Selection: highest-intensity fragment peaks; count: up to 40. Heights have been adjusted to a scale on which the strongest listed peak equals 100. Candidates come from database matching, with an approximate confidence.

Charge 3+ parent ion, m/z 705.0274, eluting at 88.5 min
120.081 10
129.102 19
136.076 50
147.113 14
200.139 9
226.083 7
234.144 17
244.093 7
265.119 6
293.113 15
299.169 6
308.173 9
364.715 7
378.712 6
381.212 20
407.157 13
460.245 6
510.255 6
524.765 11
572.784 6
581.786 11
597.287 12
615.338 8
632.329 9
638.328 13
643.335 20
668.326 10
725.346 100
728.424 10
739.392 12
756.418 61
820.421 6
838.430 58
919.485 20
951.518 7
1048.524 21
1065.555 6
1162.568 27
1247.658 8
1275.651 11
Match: QVRC(cam)VIYENLIGASEFSK
Conf.: 99%
PTMs: carbamidomethylation on C4
Chemical formula: C93H149N25O29S
Bonds covered: 13 of 17
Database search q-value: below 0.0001
Explained peaks: 725.346 = y7, 756.418 = b6, 838.430 = y8, 136.076 = immonium Y, 1162.568 = b9, 1048.524 = b8, 643.335 = b5, 919.485 = b7, 381.212 = y3, 129.102 = y1-H2O, 234.144 = y2, 293.113 = int. YE, 147.113 = y1, 638.328 = b10^2, 407.157 = int. YEN, 739.392 = b6-NH3, 597.287 = y5, 524.765 = b8^2, 581.786 = b9^2, 1275.651 = b10, 668.326 = y6, 120.081 = immonium F, 728.424 = a6, 200.139 = a2, 1247.658 = a10, 615.338 = a5, 244.093 = int. EN, 226.083 = int. EN-H2O, 951.518 = y9, 378.712 = b6^2, 460.245 = b7^2, 572.784 = b9-H2O^2, 1065.555 = y10, 265.119 = int. YE-CO, 510.255 = y4, 820.421 = y8-H2O

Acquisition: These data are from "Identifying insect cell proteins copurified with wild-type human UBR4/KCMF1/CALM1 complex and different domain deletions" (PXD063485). Source species: Trichoplusia ni. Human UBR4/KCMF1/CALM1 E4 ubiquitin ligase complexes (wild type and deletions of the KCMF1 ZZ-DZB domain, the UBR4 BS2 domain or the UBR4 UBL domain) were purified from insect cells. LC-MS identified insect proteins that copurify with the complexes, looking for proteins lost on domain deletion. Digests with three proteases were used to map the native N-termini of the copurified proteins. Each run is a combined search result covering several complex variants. Sample details: strain: High Five cells; material: purified recombinant human UBR4/KCMF1/CALM1 complex with copurified insect proteins; extract: HisTrap affinity and size-exclusion purification. Proteins were proteolysed with trypsin. The spectra come from Orbitrap Exploris 480, and fragmentation was by HCD.